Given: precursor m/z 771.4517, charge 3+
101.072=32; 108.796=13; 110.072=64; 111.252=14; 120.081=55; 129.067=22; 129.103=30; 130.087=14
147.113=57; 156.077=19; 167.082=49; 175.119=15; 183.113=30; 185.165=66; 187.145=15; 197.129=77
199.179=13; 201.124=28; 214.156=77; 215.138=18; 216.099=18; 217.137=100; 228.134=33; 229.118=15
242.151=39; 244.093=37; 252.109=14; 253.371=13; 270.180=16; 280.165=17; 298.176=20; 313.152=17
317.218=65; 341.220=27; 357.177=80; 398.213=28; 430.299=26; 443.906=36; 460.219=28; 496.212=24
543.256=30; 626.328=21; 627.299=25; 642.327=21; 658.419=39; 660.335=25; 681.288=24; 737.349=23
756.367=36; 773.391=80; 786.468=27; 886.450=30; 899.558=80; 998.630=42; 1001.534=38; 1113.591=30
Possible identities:
1) MLPTNFTVPSILVIQDIIGIK | probable, 90%
Mods: none | Precursor mass error: +4.6 ppm | Matched intensity: 42% | Backbone bonds with an ion: 7 of 20 | Order taken from the database: M1-L12, D16-I17, G19-I20
Fragment assignments:
a2+: 217.14
internal-IQD: 357.18
y8+: 899.56
y3+: 317.22
y1+: 147.11
immonium F: 120.08
y9+: 998.63
y6+: 658.42
immonium Q: 101.07
y1-H2O+: 129.10
b8-H2O+: 886.45
internal-PTNF: 460.22
internal-VIQ: 341.22
y7+: 786.47
y4+: 430.30
internal-PTNFTV: 660.34
internal-TVP: 298.18
internal-TVP-H2O: 280.17
internal-PTN: 313.15
y1-NH3+: 130.09

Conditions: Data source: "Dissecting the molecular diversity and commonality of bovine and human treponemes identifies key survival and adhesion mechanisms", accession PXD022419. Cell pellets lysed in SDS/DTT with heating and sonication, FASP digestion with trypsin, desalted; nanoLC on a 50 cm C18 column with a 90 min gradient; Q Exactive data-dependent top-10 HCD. The sample: material: cell pellet. Enzyme used for proteolysis: trypsin. Instrument used: Q Exactive.